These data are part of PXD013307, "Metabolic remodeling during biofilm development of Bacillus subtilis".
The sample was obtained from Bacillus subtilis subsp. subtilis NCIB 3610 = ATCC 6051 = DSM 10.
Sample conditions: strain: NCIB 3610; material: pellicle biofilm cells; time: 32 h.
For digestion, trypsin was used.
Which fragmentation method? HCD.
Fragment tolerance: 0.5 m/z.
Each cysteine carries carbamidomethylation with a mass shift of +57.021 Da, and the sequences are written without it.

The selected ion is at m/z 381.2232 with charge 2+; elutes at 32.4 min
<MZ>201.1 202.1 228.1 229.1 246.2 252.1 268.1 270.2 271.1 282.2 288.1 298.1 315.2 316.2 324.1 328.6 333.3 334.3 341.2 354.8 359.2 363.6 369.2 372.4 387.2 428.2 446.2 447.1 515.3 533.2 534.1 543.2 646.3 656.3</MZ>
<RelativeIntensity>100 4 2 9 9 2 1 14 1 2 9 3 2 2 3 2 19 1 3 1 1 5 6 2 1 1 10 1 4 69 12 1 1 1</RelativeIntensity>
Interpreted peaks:
| m/z | ion |
|---|---|
| 246.2 | y2 +VK |
| 333.3 | y3 +S |
| 446.2 | y4 +L |
| 533.2 | y5 +S |
| 324.1 | y6^2 +L |
| 229.1 | b2 +DL |
| 515.3 | y5-H2O |
| 298.1 | b3-H2O |
| 201.1 | a2 |
| 288.1 | a3 |
| 447.1 | y4 iso1 |
| 534.1 | y5 iso1 |
Candidate: DLSLSVK (99%)
Modified residues: none; Calculated mass: 760.4331 Da; Mass error: -1.6 ppm; Intensity explained: 82%; Backbone bonds with an ion: 5 of 6; Residues the ladder does not order: V6-K7